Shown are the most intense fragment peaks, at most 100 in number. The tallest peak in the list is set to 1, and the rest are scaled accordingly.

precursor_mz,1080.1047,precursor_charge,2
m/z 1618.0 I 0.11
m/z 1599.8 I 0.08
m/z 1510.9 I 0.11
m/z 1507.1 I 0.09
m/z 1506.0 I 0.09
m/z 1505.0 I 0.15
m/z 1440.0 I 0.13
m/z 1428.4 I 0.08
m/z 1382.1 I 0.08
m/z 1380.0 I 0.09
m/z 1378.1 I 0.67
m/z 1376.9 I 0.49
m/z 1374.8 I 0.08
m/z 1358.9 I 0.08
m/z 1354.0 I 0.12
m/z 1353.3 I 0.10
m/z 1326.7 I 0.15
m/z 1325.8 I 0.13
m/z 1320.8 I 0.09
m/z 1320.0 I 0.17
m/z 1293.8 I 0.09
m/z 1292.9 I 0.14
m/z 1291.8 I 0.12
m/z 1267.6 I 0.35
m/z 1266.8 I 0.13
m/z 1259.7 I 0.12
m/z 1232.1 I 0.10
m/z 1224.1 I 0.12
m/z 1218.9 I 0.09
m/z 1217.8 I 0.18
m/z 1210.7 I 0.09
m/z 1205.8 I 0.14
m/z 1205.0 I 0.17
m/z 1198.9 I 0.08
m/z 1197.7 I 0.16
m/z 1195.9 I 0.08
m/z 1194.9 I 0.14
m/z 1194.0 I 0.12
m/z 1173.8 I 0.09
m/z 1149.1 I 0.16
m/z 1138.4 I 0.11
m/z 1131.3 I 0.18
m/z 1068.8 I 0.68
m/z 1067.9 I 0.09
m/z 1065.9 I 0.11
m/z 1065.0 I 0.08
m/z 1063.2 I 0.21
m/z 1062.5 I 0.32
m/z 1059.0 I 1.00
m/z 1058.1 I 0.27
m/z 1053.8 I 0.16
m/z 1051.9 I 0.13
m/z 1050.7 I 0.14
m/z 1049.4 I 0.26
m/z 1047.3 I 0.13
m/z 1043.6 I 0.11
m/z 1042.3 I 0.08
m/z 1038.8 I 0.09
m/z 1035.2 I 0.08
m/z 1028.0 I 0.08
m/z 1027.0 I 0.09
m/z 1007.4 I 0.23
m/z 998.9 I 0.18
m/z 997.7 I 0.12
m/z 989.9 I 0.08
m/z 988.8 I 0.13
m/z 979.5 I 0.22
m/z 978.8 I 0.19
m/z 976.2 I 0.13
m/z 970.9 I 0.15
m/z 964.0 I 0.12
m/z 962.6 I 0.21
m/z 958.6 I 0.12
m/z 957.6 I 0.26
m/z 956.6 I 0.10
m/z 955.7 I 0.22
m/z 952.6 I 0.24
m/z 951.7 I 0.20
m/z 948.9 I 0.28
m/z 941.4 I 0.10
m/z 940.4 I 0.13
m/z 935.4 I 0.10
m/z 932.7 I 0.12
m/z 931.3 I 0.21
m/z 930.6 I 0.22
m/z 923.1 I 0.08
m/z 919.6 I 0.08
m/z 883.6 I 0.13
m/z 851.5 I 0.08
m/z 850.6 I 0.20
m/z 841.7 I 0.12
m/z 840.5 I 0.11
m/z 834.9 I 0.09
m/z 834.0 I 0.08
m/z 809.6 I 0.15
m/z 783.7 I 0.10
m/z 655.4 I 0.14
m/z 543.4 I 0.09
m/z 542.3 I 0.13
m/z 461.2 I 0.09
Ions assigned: 542.3 (b5); 655.4 (b6); 783.7 (b7); 840.5 (b8); 955.7 (b9); 956.6 (b9 isotope); 962.6 (y8); 1050.7 (b10-H2O); 1068.8 (b10); 1197.7 (b11); 1198.9 (b11 isotope); 1205.0 (y10); 1205.8 (y10 isotope); 1320.0 (y11); 1320.8 (y11 isotope); 1325.8 (b12); 1376.9 (y12); 1505.0 (y13); 1506.0 (y13 isotope); 1618.0 (y14)
Likeliest peptide: ALDLELKGDIEKC[+57.0215]LTTIVK (very strong)
Mods: carbamidomethylation on C13
Elemental formula: C95H167N23O31S
Monoisotopic mass: 2158.1919 Da
Error: +1.4 ppm
Explained intensity: 23%
Backbone bonds with an ion: 8 of 18
From protein: Annexin A1 (Anxa1, P10107)
Protein's organism: Mus musculus
Precursor neutral mass: 2158.195 Da
Order taken from the database: A1-E5, C13-K19

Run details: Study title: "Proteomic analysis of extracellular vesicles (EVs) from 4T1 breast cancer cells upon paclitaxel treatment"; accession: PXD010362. Taxonomy: Mus musculus. Run on LTQ Orbitrap Elite. Fragment tolerance: 0.5 m/z.